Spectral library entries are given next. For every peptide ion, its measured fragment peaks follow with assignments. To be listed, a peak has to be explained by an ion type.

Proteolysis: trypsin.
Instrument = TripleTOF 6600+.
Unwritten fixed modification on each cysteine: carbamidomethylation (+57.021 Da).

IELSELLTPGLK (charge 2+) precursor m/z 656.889
201.122: 8 internal LS
215.138: 29 a2
243.134: 58 b2
356.219: 17 b3
414.275: 29 y4
425.242: 8 b4-H2O
443.252: 8 b4
515.315: 46 y5
572.291: 8 b5
628.399: 36 y6
741.487: 58 y7
798.466: 12 b7
870.527: 14 y8
939.549: 8 y9-H2O
957.562: 65 y9
1070.645: 100 y10
1199.703: 29 y11
Confidence: 0.99

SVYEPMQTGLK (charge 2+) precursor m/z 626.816
101.070: 2 immonium Q
136.075: 21 immonium Y
159.112: 27 a2
187.107: 16 b2
265.118: 12 internal YE-CO
293.114: 20 internal YE
350.173: 13 b3
387.712: 16 y7++
418.268: 2 y4
451.219: 3 a4
479.213: 10 b4
546.324: 2 y5
774.420: 100 y7
885.443: 7 y8-H2O
903.466: 31 y8
1048.520: 2 y9-H2O
1049.496: 4 y9-NH3
1066.525: 54 y9
Confidence: 0.99

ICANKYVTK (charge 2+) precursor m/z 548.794
147.114: 2 y1
246.129: 2 a2
248.163: 2 y2
274.121: 6 b2
474.214: 1 internal CANK
510.302: 2 y4
539.783: 1 parent-H2O++
752.424: 3 y6
823.467: 12 y7
849.420: 3 b7
933.467: 1 b8-NH3
950.469: 4 b8
983.496: 4 y8
1096.582: 100 parent
Confidence: 0.99

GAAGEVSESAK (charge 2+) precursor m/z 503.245
102.056: 1 immonium E
129.065: 37 b2
143.082: 1 internal AA
147.113: 3 y1
172.110: 3 a3
187.072: 3 internal GE
200.103: 20 b3
218.151: 2 y2
229.130: 4 a4
257.125: 6 b4
258.110: 12 internal AGE
305.183: 7 y3
357.180: 5 internal AGEV
358.175: 5 a5
368.156: 6 b5-H2O
375.186: 1 y7++
386.167: 11 b5
434.228: 7 y4
457.241: 5 a6
467.220: 2 b6-H2O
474.737: 3 y10++
485.235: 10 b6
521.256: 40 y5
554.252: 1 b7-H2O
572.270: 2 b7
602.322: 1 y6-H2O
620.325: 57 y6
683.298: 1 b8-H2O
731.356: 3 y7-H2O
749.367: 28 y7
788.377: 5 y8-H2O
806.392: 100 y8
859.409: 2 y9-H2O
877.428: 88 y9
1005.493: 22 parent
Confidence: 0.99